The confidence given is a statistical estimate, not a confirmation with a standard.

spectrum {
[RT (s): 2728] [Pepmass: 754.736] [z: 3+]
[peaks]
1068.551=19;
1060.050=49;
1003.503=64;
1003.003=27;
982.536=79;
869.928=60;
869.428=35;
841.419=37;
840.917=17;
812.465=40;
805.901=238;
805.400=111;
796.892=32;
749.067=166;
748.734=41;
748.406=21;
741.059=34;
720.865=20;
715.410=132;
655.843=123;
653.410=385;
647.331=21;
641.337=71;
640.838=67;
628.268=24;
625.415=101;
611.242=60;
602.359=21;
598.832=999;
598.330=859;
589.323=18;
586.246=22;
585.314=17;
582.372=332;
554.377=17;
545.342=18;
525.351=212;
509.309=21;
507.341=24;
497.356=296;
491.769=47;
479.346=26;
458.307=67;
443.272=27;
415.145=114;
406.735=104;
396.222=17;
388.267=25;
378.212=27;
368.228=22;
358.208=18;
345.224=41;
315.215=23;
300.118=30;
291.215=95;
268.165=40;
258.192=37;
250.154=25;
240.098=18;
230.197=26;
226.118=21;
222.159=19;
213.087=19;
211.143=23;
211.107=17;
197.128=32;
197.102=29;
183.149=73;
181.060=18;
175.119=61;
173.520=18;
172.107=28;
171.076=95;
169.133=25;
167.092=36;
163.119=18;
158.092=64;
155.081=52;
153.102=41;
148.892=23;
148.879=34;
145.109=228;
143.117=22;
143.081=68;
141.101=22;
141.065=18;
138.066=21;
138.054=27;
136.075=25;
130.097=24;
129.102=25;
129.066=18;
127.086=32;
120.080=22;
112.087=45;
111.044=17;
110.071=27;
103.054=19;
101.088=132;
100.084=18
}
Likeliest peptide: (itraq4)-LGPLGAP(ox)GEDGRP(ox)GPP(ox)GSIGIR (70%); alternatively none of these (30%)
Matched peaks: 598.832: y12²⁺ 13C | 598.330: y12²⁺ | 653.410: b6 | 582.372: b5 | 497.356: a4 | 145.109: whole tag | 525.351: b4 | 749.067: precursor-NH3³⁺ | 715.410: y7 | 655.843: y13²⁺ | 415.145: int. P(ox)GED | 805.400: y16²⁺ | 406.735: y8²⁺ | 625.415: a6 | 171.076: int. P(ox)G | 982.536: y10 | 183.149: int. PL-CO | 641.337: b12²⁺ 13C | 143.081: int. P(ox)G-CO | 458.307: y4 | 640.838: b12²⁺ | 1003.503: y21²⁺ 13C | 158.092: y1-NH3 | 175.119: y1 | 869.928: y18²⁺ 13C | 155.081: int. GP | 491.769: y10²⁺ | 112.087: Imm-R-NH3 | 748.734: precursor-H2O³⁺ | 345.224: y3 | 268.165: int. GPL | 812.465: y8 | 258.192: b1 | 869.428: y18²⁺ | 796.892: y16-NH3²⁺ | 127.086: int. GP-CO | 300.118: int. P(ox)GE | 1003.003: y21²⁺ | 230.197: a1 | 507.341: b4-H2O | 628.268: int. P(ox)GEDGR | 315.215: b2 | 211.143: int. PL | 647.331: y13-NH3²⁺ | 602.359: y6 | 129.066: int. GA | 589.323: y12-H2O²⁺ | 545.342: y5 | 358.208: y7²⁺ | 554.377: a5 | 840.917: y17²⁺ | 211.107: int. PP(ox)

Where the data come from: Derived from Homo sapiens. Experimental condition: material: brain vessel tissue; groups in itraq mix: control and three intracranial aneurysm subgroups (pooled). Digestion: trypsin. MS2 spectra: HCD, acquired on LTQ Orbitrap.